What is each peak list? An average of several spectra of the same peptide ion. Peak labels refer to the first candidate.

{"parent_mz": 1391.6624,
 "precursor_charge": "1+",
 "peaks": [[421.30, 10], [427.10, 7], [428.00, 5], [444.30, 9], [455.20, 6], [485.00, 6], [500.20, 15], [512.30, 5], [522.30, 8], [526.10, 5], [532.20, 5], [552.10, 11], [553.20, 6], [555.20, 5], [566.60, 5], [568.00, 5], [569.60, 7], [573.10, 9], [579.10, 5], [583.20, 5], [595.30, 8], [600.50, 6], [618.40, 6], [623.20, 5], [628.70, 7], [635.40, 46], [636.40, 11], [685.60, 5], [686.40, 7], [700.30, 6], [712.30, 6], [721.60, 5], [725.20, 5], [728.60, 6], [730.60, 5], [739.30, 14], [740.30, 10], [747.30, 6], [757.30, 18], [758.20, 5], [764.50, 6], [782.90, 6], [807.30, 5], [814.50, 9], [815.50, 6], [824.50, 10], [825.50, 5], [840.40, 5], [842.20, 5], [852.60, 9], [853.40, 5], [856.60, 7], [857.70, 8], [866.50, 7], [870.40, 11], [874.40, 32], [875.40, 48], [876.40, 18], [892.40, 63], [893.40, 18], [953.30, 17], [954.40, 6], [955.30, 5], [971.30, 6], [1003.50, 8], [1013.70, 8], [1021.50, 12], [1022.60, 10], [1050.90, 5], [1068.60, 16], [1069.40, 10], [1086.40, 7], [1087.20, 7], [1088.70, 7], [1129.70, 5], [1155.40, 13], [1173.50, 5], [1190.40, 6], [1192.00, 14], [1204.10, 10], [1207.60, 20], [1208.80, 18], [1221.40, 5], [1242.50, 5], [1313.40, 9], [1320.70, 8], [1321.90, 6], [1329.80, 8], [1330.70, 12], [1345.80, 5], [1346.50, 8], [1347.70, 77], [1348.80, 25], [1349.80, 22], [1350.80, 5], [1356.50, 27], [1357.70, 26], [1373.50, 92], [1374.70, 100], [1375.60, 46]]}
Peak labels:
421.30 → y3
635.40 → y5
892.40 → y7
1021.50 → y8
1207.60 → y9
500.20 → b4
757.30 → b6
870.40 → b7
874.40 → y7-18
875.40 → y7-17
1003.50 → y8-18
739.30 → b6-18
852.60 → b7-18
953.30 → b8-18
1068.60 → b9-18
1373.50 → prec-18
1374.70 → prec-17
636.40 → y5+i
758.20 → b6+i
853.40 → b7-18+i
876.40 → y7-17+i
893.40 → y7+i
954.40 → b8-18+i
1022.60 → y8+i
1069.40 → b9-18+i
First choice: AIWEQELTDMR, probability 99%
PTMs: none | Theoretical neutral mass: 1390.6551 Da | Cleavages seen: 6 of 10 | Taxon: Escherichia coli | Stretches of unproven order: A1-I2, Q5-E6, D9-R11

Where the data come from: In terms of species, the sample is from Escherichia coli. Fragmented by CID. Fragment tolerance: 0.5 m/z.